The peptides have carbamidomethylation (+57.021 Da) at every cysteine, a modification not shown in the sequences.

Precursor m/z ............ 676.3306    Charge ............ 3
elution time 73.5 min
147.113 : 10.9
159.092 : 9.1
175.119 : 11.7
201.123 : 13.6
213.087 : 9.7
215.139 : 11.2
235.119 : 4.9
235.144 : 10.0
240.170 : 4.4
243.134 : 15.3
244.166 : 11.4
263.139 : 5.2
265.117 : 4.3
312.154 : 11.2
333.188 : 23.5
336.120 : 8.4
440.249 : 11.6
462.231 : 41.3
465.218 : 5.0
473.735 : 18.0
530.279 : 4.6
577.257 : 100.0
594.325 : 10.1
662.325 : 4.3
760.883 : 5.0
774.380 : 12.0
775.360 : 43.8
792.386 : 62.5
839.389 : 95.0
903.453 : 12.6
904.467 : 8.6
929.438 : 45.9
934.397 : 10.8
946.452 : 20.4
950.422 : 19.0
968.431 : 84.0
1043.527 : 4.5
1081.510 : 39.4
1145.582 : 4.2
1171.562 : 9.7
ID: [+43.0058]-DGYKPDVKIEYVDETGR
Certainty: highly likely, 95%
Mods: carbamylation on the N-terminus
Formula: C88H135N23O32
Explained intensity: 69%
Bond coverage: 8 of 16
Organism: Homo sapiens
Order not shown by the fragments: D1-K4, P5-K8, Y11-V12, T15-G16
Interpreted peaks:
- 175.119: y1
- 213.087: int. PD
- 215.139: int. IE-CO
- 235.144: int. YV-CO
- 243.134: int. IE
- 263.139: int. YV
- 312.154: int. PDV
- 333.188: y3
- 440.249: int. KPDV
- 462.231: y4
- 465.218: b8-NH3^2
- 473.735: b8^2
- 530.279: b9^2
- 577.257: y5
- 760.883: y13^2
- 839.389: y7
- 929.438: b8-NH3
- 950.422: y8-H2O
- 968.431: y8
- 1081.510: y9
- 1171.562: b10-NH3

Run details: Taxonomy: Homo sapiens. Sample conditions: strain: LoVo. The digest was prepared with trypsin. Fragmentation mode: HCD.